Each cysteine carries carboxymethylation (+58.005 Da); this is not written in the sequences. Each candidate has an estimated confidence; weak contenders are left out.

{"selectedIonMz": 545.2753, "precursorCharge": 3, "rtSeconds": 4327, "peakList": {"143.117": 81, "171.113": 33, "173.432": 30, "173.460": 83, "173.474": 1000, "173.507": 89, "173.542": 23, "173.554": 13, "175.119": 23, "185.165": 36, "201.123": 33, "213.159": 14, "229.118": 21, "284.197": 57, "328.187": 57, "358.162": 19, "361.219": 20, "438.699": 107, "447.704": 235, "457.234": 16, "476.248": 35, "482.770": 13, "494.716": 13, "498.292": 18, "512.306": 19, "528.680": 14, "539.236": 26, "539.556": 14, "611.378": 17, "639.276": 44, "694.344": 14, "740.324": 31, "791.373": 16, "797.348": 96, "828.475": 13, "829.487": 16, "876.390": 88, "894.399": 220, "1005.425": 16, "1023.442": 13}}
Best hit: AVLVDLEPGTM[Dioxidation]DSVR, 0.90
Chemical formula: C68H116N18O26S; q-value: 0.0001; Neutral mass: 1632.804 Da; Order not fixed by the main ion series: A1-V2, V4-D5, S13-V14
Identified fragments: 143.12 (a2), 171.11 (b2), 175.12 (y1), 185.17 (int VL-CO), 201.12 (int DL-CO), 213.16 (int VL), 229.12 (int DL), 284.20 (b3), 328.19 (int LVD), 358.16 (int DLE), 361.22 (y3), 438.70 (y8-H2O(2+)), 447.70 (y8(2+)), 476.25 (y4), 498.29 (b5), 611.38 (b6), 639.28 (y5), 740.32 (y6), 797.35 (y7), 876.39 (y8-H2O), 894.40 (y8), 1005.43 (y9-H2O), 1023.44 (y9)

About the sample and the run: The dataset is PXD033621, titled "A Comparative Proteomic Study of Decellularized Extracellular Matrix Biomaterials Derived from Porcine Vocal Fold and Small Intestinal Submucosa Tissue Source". Origin (species): Sus scrofa. Sample details: material: small intestinal submucosa; treatment: decellularized (commercial). Protein digestion was performed with trypsin. Data were collected on Orbitrap Fusion.